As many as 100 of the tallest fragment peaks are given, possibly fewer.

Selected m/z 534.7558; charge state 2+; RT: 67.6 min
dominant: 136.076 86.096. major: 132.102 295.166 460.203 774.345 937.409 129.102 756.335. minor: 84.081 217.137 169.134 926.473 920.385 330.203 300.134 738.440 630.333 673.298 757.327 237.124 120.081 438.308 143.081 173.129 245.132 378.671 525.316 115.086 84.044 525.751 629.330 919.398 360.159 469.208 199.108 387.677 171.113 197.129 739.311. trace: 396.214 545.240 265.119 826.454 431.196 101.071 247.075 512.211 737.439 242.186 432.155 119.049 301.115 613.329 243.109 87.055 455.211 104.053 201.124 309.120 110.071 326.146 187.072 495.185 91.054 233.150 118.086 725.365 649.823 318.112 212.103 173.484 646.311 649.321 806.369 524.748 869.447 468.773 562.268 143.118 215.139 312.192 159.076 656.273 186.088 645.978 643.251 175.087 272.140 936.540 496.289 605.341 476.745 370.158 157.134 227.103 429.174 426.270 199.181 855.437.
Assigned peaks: {"84.044": "imm(Q-NH3)", "86.096": "imm(L/I)", "87.055": "imm(N)", "101.071": "imm(Q)", "104.053": "imm(M)", "132.102": "y1", "136.076": "imm(Y)", "159.076": "int DA-CO", "186.088": "int AN", "187.072": "int DA", "217.137": "a2", "237.124": "int TY-CO", "243.109": "int NQ", "245.132": "b2", "247.075": "int MD", "265.119": "int TY", "295.166": "y2", "301.115": "int DAN", "318.112": "int MDA", "360.159": "b3", "396.214": "y3", "429.174": "int DANQ", "431.196": "b4", "432.155": "int MDAN", "525.751": "precursor-H2O(2+)", "545.240": "b5", "656.273": "b6-NH3", "673.298": "b6", "756.335": "b7-H2O", "774.345": "b7", "806.369": "y7-H2O", "919.398": "b8-H2O", "920.385": "b8-NH3", "937.409": "b8"}
Proposed peptide: IMDANQTYL, 99%
Calculated monoisotopic mass: 1067.4957 Da
Precursor mass error: +1.2 ppm
Intensity explained: 56%
Backbone bonds with an ion: 7 of 8
From protein: FAS-associated factor 2 (FAF2, Q96CS3)
Residues: 265-273
Taxon: Homo sapiens

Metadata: Derived from Homo sapiens. Conditions of this sample: run type: fraction series; strain: SK-N-MC expressing HLA-A*02:01; material: cells; health: Ewing sarcoma; treatment: interferon gamma; dose: 100 IU/mL; time: 24 h; extract: HLA class I peptides (bb7.2 immunoprecipitation); fraction: 7. Protease: none. The mass spectrometer used was Orbitrap Fusion, with HCD as the fragmentation method.